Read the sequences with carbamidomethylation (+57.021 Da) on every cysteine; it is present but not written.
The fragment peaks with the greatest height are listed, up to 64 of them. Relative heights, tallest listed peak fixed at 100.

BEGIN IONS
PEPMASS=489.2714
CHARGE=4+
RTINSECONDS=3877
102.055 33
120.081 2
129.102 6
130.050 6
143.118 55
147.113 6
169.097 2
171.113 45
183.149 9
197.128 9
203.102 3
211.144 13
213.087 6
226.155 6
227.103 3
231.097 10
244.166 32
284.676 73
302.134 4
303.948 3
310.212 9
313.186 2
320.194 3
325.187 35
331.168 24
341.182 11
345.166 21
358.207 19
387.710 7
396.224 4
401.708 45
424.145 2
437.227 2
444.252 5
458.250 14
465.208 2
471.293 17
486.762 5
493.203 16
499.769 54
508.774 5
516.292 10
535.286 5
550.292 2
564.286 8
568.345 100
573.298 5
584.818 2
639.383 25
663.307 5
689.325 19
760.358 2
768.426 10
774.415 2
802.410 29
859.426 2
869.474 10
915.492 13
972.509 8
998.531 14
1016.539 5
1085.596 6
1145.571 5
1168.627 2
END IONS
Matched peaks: 147.113 -> y1 +K, 244.166 -> y2 +P, 358.207 -> y3 +N, 471.293 -> y4 +L, 568.345 -> y5 +P, 284.676 -> y5^2, 639.383 -> y6 +A, 320.194 -> y6^2, 768.426 -> y7 +E, 869.474 -> y8 +T, 171.113 -> b2 +VA, 663.307 -> b6, 760.358 -> b7 +P, 859.426 -> b8 +V, 972.509 -> b9 +L, 486.762 -> b9^2, 1085.596 -> b10 +L, 129.102 -> y1-18, 226.155 -> y2-18, 341.182 -> y3-17, 1168.627 -> b11-18, 584.818 -> b11-18^2, 143.118 -> a2, 169.097 -> internal AP, 183.149 -> internal PL-28, 197.128 -> internal PV, 203.102 -> internal TE-28, 211.144 -> internal PL, 213.087 -> internal TE-18, 227.103 -> internal PE, 231.097 -> internal TE, 302.134 -> internal TEA, 310.212 -> internal PVL, 325.187 -> internal PLN, 396.224 -> internal APLN, 493.203 -> internal PEEH, 689.325 -> internal PEEHPV, 102.055 -> imm(E)
Rank 1: VAPEEHPVLLTEAPLNPK
Probability: 95%
Elemental formula: C89H144N22O27; Calculated mass: 1953.0571 Da; Observed mass: 1953.056 Da; Order taken from the database: V1-A2, P3-H6

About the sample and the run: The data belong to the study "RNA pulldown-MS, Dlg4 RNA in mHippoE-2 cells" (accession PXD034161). Sample origin: Mus musculus. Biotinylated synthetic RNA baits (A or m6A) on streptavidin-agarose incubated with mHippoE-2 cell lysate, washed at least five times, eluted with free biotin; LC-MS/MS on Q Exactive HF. Sample details: strain: mHippoE-2; material: hippocampal cell line lysate; extract: RNA pulldown, streptavidin-agarose, biotin elution. Proteins were subjected to digestion with trypsin. The instrument in this experiment was Q Exactive HF.